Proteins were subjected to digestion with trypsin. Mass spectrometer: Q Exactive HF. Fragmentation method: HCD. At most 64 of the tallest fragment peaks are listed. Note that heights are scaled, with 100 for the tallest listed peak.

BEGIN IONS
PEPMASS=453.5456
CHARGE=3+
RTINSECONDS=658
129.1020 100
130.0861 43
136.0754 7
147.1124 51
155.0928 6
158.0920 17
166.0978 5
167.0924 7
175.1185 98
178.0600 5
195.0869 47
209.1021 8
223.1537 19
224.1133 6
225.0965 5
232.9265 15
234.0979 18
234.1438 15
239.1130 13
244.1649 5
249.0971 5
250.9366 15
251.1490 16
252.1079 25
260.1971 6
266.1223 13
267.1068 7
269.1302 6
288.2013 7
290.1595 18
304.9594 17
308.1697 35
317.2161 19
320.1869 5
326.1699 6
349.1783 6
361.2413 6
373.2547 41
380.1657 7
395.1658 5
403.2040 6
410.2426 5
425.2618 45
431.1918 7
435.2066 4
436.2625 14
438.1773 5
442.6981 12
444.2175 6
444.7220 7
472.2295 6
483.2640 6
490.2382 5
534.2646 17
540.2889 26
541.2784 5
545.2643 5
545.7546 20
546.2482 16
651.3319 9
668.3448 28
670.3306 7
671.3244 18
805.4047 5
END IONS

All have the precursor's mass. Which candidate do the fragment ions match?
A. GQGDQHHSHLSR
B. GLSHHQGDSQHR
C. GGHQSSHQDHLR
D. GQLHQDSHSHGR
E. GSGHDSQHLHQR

The peptide is GGHQSSHQDHLR (C).

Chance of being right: 98%
Ion assignments: 158.0920 -> y1-NH3, 175.1185 -> y1, 224.1133 -> a3, 225.0965 -> b5-H2O 2+, 234.0979 -> b3-H2O, 252.1079 -> b3, 288.2013 -> y2, 380.1657 -> b4, 403.2040 -> y6 2+, 425.2618 -> y3, 490.2382 -> y8 2+, 540.2889 -> y4, 545.2643 -> y9-H2O 2+, 545.7546 -> y9-NH3 2+, 668.3448 -> y5, 805.4047 -> y6